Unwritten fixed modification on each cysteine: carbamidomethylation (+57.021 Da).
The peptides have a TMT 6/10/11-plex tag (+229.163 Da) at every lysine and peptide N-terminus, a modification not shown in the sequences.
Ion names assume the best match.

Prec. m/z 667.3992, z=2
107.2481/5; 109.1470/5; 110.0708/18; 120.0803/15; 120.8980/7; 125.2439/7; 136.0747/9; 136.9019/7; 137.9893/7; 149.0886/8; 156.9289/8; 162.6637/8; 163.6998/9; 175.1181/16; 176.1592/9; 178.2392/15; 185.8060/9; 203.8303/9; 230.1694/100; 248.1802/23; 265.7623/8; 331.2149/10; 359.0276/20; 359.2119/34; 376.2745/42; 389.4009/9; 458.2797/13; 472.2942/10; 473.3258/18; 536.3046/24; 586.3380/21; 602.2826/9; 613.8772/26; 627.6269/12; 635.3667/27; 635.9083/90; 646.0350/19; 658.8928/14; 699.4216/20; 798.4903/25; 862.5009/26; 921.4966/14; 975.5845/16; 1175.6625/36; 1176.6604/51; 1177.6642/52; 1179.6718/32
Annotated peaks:
y1: 376.2745
y2: 536.3046
y3: 635.3667
y5: 862.5009
y6: 975.5845
b1: 359.2119
b2: 472.2942
b3: 586.3380
b4: 699.4216
b5: 798.4903
a1: 331.2149
cleaved tag: 230.1694
Candidates, best first:
  ELNIVCK (prob. 50%)
  ELNLVCK (prob. 50%)
The sequence fits with Ile and with Leu.
Measured neutral mass: 1332.784 Da

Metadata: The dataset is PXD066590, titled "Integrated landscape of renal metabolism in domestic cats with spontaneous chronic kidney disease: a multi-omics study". Biological source: Felis catus. Conditions of this sample: material: kidney cortex. The proteins underwent trypsin digestion. Mass spectrometer: Orbitrap Fusion Lumos.